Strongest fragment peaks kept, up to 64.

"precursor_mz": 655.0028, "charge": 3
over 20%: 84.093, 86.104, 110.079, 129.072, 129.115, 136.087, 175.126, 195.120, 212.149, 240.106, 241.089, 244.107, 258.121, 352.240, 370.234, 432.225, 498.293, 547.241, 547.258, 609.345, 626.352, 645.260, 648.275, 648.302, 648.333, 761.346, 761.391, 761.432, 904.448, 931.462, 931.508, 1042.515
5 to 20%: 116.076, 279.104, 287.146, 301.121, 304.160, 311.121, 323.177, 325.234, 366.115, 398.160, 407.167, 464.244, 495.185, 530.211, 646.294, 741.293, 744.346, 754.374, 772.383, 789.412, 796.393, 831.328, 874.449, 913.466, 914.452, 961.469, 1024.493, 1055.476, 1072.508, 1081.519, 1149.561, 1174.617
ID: KIQQQYDQGLLTDQER, probability 0.99
Molecular formula: C83H135N25O30
Mass error: +3.0 ppm
Cleavages seen: 11 of 15
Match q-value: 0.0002
Neutral mass: 1961.987 Da
Peaks accounted for: y2 (304.160), y3 (432.225), y4 (547.241), y5 (648.302), y6 (761.391), y7 (874.449), y8 (931.462), b4 (498.293), b5 (626.352), b6 (789.412), b7 (904.448), y4-17 (530.211), y6-17 (744.346), y8-18 (913.466), y8-17 (914.452), y9-17 (1042.515), b3-18 (352.240), b5-17 (609.345), b6-17 (772.383), b9-17 (1072.508), a6 (761.432)

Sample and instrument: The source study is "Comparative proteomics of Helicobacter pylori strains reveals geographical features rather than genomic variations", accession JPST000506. Sample details: organism: Helicobacter pylori. The digesting enzyme was trypsin.